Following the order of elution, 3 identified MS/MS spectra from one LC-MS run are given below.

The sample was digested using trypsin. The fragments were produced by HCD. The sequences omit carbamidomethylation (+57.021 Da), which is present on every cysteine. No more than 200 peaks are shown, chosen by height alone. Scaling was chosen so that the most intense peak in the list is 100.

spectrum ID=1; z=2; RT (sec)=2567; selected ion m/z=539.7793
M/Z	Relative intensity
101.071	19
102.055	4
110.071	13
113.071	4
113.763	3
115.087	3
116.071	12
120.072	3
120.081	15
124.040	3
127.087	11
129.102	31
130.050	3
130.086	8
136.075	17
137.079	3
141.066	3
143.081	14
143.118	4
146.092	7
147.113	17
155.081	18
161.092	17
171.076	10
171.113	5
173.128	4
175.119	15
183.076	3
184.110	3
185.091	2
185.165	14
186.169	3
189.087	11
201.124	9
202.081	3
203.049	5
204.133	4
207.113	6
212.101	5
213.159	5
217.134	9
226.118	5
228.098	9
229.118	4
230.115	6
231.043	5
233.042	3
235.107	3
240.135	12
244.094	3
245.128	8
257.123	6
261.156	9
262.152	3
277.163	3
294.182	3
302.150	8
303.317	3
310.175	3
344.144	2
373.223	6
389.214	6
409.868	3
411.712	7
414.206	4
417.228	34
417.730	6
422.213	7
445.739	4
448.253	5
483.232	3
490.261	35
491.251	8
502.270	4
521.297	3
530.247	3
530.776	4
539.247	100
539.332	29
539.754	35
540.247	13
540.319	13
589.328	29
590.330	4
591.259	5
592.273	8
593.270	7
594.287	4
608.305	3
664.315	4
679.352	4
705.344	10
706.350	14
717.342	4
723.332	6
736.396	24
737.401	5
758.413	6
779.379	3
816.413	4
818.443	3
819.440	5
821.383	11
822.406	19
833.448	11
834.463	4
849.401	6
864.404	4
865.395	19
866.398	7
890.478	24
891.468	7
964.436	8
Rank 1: STGPFVTQNK
Reliability: 99%
Runners-up: none close
Intensity explained: 33% | Backbone bonds with an ion: 8 of 9 | Neutral mass: 1077.544 Da | Residues the ladder does not order: S1-T2
Assignments:
y4: 490.26
y7(2+): 417.23
y1-H2O: 129.10
y5: 589.33
y8: 890.48
y6: 736.40
immonium Q: 101.07
y1: 147.11
a2: 161.09
immonium F: 120.08
b2: 189.09
y7: 833.45
b2-H2O: 171.08
y2: 261.16
b3-H2O: 228.10
y1-NH3: 130.09
int GPF: 302.15
y7(2+)+i: 417.73
y3: 389.21
y6+i: 737.40
y5+i: 590.33
y8(2+): 445.74
precursor-H2O(2+): 530.78
y7-NH3: 816.41

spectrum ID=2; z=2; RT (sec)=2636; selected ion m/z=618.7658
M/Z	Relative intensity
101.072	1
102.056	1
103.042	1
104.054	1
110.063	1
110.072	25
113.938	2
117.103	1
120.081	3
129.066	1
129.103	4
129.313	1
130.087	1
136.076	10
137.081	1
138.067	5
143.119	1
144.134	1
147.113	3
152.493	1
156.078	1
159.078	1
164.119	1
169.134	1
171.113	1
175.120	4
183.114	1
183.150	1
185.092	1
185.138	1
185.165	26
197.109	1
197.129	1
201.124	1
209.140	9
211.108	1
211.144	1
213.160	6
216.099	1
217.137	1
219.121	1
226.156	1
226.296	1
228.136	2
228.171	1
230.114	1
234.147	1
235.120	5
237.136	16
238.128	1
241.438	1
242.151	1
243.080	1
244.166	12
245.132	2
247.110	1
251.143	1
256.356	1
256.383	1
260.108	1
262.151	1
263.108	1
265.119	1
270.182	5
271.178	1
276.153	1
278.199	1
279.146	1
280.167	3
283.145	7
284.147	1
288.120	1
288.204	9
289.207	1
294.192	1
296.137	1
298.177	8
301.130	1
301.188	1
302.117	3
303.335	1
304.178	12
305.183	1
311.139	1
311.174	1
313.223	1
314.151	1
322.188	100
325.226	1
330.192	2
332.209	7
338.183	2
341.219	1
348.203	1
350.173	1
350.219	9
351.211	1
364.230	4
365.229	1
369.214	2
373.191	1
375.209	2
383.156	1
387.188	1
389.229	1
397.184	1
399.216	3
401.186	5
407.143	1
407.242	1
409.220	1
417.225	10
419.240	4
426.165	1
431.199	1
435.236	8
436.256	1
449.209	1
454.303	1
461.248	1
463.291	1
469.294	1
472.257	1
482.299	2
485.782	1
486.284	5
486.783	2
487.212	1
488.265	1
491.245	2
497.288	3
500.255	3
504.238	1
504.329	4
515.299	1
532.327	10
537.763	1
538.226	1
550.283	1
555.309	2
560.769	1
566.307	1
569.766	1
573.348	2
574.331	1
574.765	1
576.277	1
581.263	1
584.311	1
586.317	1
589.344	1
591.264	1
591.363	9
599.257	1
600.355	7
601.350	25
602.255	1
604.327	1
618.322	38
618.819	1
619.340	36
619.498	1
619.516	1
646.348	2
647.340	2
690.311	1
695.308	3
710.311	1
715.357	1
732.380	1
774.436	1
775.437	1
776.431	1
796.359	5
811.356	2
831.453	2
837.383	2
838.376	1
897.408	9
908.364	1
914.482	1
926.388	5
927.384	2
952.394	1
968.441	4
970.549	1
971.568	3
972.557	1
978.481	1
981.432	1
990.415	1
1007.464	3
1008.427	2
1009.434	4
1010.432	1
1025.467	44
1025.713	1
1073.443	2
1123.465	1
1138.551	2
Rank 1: YFDTCSSAASK
Reliability: 85%
Runners-up: none close
Intensity explained: 7% | Backbone bonds with an ion: 7 of 10 | Neutral mass: 1235.517 Da | Residues the ladder does not order: S6-A9
Assignments:
immonium Y: 136.08
a2: 283.15
y9: 926.39
y1-H2O: 129.10
immonium F: 120.08
y1: 147.11
y9+i: 927.38
y10: 1073.44
y8: 811.36
y6: 550.28
y7: 710.31
y1-NH3: 130.09
b2: 311.14
y9-H2O: 908.36
y8-H2O(2+): 397.18
b3: 426.17
y2: 234.15
a2+i: 284.15
immonium Y+i: 137.08

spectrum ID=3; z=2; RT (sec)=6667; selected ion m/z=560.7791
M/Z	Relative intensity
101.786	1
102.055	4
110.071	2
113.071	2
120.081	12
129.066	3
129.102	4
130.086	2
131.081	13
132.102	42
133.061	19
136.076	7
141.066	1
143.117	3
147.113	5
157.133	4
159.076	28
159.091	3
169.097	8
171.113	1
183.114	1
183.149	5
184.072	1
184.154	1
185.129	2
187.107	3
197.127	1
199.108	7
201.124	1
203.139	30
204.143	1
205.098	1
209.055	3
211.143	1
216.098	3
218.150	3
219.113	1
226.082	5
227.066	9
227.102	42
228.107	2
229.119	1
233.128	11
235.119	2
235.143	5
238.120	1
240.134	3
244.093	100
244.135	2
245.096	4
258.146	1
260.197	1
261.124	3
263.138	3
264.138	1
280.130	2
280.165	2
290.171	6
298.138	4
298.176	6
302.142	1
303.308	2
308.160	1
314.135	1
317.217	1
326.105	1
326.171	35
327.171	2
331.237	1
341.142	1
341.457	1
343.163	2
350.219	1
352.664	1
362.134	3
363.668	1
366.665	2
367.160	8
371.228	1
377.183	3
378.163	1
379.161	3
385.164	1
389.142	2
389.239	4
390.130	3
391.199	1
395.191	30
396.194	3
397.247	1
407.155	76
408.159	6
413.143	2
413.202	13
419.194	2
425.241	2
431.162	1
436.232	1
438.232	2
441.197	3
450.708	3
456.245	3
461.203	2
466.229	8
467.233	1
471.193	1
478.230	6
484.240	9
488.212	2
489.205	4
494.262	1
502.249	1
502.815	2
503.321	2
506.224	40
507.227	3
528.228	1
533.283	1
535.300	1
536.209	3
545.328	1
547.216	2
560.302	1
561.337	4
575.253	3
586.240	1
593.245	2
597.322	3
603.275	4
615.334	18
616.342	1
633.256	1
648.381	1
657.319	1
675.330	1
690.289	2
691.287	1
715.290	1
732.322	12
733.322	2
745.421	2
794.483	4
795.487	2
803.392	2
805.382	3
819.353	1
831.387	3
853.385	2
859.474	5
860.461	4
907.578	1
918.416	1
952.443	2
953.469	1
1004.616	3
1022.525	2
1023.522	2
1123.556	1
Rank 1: DQYVPEVSAL
Reliability: 99%
Runners-up: none close
Intensity explained: 68% | Backbone bonds with an ion: 8 of 9 | Neutral mass: 1119.544 Da | Residues the ladder does not order: D1-Q2
Assignments:
b2: 244.09
b3: 407.16
y1: 132.10
int PE: 227.10
b4: 506.22
int VPE: 326.17
y2: 203.14
int SA: 159.08
y6: 615.33
int SA-CO: 131.08
int PEVS: 413.20
b6: 732.32
b2-NH3: 227.07
int PEVSA: 484.24
int VS-H2O: 169.10
immonium Y: 136.08
int PE-CO: 199.11
b3+i: 408.16
a4: 478.23
y3: 290.17
b2-H2O: 226.08
int YV-CO: 235.14
immonium E: 102.06
b2+i: 245.10
y4: 389.24
b5: 603.28
b4+i: 507.23
b7: 831.39
a3: 379.16
y6-H2O: 597.32
b3-NH3: 390.13
int VS: 187.11
a2: 216.10
int VSA-H2O: 240.13
int YV: 263.14
b3-H2O: 389.14
b6+i: 733.32
b4-H2O: 488.21
int VPE+i: 327.17
int VPEV: 425.24
a7: 803.39
y2-H2O: 185.13
int PE+i: 228.11
int EV-CO: 201.12
b6-NH3: 715.29
int VPE-H2O: 308.16
int QYV: 391.20
y4-H2O: 371.23
int SA-H2O: 141.07
y6+i: 616.34
int EV: 229.12
b8: 918.42
int VSA: 258.15
y2+i: 204.14
int VP: 197.13